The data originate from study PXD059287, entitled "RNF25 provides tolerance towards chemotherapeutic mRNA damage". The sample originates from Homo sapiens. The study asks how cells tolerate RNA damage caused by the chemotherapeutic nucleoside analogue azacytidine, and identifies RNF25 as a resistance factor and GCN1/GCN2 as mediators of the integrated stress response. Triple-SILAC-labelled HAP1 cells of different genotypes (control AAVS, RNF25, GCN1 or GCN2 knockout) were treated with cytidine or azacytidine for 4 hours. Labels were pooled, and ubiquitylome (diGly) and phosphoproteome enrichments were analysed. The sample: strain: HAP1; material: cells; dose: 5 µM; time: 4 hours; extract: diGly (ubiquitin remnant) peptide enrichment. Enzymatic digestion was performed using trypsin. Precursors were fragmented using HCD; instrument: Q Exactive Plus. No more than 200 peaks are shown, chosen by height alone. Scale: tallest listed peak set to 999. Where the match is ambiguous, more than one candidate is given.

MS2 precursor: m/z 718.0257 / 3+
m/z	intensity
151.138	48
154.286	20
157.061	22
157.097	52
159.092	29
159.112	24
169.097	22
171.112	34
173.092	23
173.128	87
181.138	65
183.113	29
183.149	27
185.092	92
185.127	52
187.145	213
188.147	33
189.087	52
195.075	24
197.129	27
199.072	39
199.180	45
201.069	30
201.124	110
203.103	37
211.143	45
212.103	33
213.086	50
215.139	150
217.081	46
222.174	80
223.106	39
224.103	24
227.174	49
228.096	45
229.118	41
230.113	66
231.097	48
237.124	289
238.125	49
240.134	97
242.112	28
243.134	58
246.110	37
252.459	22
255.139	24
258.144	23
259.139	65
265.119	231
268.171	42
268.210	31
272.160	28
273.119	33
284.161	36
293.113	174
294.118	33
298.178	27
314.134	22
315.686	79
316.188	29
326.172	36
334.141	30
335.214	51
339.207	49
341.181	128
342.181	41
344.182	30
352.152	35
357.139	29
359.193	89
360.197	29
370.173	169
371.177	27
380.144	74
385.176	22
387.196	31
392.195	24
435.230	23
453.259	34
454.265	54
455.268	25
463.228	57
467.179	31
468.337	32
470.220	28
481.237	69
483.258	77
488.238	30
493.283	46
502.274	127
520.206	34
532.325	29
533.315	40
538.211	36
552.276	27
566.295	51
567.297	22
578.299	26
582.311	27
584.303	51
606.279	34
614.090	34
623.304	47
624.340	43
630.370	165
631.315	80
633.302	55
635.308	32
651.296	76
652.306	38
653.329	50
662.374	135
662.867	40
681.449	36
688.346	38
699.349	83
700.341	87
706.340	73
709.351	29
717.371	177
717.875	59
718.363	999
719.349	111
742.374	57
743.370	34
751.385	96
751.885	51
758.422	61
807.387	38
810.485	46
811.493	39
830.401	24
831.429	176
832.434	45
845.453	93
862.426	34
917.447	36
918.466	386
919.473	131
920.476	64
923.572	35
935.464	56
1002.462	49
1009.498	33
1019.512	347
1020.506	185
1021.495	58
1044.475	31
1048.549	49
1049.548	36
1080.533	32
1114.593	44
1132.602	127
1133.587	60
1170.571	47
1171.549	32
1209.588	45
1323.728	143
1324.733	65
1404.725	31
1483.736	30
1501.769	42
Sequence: YESSALPSGQLTSLSEYASR[Label:13C(6)] [very strong]
Monoisotopic mass: 2151.0427 Da | Error: +5.8 ppm | Explained intensity: 35% | From protein: Heat shock protein 75 kDa, mitochondrial (TRAP1, Q12931) | Protein positions: 470-489 | Observed mass: 2151.055 Da
Assignments:
ion	m/z
y8	918.466
y9	1019.512
a2	265.119
y9 M+1	1020.506
y7	831.429
b2	293.113
internal PSGQ	370.173
y8 M+1	919.473
y10	1132.602
y4	502.274
y14++	751.385
internal SSAL	359.193
y6-H2O	700.341
y5	631.315
internal PSGQL	483.258
b6	651.296
b3	380.144
y1	181.138
y8 M+2	920.476
y14-H2O++	742.374
internal PSGQLT	584.303
y14++ M+1	751.885
b10-H2O	1002.462
y3	339.207
a6	623.304
y7 M+1	832.434
internal SSA-H2O	228.096
y10-H2O	1114.593
y2	268.171
y14	1501.769
internal SSA	246.110
b5	538.211
a3	352.152
b5-H2O	520.206
internal SGQ	273.119
b2 M+1	294.118
b4	467.179
y13	1404.725
y14-H2O	1483.736
internal SSAL M+1	360.197
internal PSG	242.112
internal SAL	272.160
internal PSGQ M+1	371.177
internal LPS	298.178
internal PSG-H2O	224.103